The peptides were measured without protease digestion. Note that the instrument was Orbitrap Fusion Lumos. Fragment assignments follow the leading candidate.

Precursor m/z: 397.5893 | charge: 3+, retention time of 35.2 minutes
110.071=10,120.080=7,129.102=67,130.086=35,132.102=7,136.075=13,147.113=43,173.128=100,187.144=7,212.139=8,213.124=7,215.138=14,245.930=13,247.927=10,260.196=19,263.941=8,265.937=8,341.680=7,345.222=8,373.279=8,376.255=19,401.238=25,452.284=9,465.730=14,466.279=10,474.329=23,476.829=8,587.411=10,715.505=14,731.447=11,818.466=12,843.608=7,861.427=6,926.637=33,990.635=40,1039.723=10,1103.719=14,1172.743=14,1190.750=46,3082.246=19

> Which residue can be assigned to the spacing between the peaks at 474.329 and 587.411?
A residue mass of 113.084, that of leucine or isoleucine (L/I), matches the observed gap of 113.082.

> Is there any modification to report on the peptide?
Yes, record oxidation on M3.

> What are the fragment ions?
147.113 -> y1 +K; 260.196 -> y2 +L; 373.279 -> y3 +L; 187.144 -> y3++; 474.329 -> y4 +T; 587.411 -> y5 +I; 715.505 -> y6 +K; 843.608 -> y7 +K; 990.635 -> y8 +M(ox); 1103.719 -> y9 +L; 129.102 -> y1-H2O; 130.086 -> y1-NH3; 926.637 -> y8-CH4SO; 1039.723 -> y9-CH4SO; 173.128 -> a2; 376.255 -> precursor-CH4SO+++; 1190.750 -> precursor; 215.138 -> int. IT

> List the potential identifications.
{"SLM(ox)KKITLLK": "very high"}

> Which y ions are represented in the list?
y1, y2, y3, y4, y5, y6, y7, y8 and y9.